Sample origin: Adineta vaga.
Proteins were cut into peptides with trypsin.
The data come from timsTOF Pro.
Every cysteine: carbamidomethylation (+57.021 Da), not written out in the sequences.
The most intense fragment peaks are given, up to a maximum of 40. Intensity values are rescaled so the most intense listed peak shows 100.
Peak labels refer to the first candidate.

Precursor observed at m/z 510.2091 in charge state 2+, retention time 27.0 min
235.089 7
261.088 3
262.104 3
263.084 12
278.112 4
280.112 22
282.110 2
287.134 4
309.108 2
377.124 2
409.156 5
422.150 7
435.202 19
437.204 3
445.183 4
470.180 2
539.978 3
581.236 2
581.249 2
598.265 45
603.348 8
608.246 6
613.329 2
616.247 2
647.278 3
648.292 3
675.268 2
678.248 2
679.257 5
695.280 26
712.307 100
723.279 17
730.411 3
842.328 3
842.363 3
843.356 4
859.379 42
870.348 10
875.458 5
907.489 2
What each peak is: 712.307: y5, 598.265: y4, 859.379: y6, 695.280: y5-NH3, 280.112: a2, 435.202: y3, 422.150: b3, 409.156: internal NYM, 278.112: internal NY, 287.134: y2-NH3, 261.088: internal ME, 581.236: y4-NH3
Sequence: CFNYMER
Match confidence: very high
Precursor mass error: +3.5 ppm
Cleavages seen: 4 of 6
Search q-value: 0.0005
Observed mass: 1018.404 Da